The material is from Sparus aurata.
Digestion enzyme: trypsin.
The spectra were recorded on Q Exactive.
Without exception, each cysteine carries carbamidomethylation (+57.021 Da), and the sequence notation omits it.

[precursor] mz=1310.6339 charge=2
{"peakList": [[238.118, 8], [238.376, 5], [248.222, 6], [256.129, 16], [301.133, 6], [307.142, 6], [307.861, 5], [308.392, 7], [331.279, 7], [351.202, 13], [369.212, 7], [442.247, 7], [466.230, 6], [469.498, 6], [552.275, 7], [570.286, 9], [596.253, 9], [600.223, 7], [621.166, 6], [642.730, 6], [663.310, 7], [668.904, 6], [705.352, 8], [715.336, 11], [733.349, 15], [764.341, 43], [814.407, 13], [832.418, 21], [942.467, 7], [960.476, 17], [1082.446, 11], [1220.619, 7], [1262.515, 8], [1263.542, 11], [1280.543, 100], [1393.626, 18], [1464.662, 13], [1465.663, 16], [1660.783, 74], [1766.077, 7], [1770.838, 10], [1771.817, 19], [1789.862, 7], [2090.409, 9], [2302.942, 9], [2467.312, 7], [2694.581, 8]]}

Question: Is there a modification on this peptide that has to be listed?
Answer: None to report.

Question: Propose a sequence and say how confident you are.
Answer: PASLNSYVQPVALPTSCAPAGTMCK [very strong]

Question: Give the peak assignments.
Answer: [(307.142, "y2"), (596.253, "y5"), (764.341, "y7"), (1082.446, "y10"), (1280.543, "y12"), (1393.626, "y13"), (1464.662, "y14"), (1660.783, "y16"), (256.129, "b3"), (369.212, "b4"), (570.286, "b6"), (733.349, "b7"), (832.418, "b8"), (960.476, "b9"), (1770.838, "y17-H2O"), (1771.817, "y17-NH3"), (238.118, "b3-H2O"), (351.202, "b4-H2O"), (466.230, "b5-NH3"), (552.275, "b6-H2O"), (715.336, "b7-H2O"), (814.407, "b8-H2O"), (942.467, "b9-H2O"), (705.352, "a7"), (1465.663, "y14 isotope")]

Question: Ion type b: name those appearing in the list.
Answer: b3, b4, b6, b7, b8 and b9.

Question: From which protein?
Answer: trypsin (LOC115566656, A0A671WIL2), residues 145 to 169 (shared; other genes: 1).

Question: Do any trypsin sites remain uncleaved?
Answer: None were missed.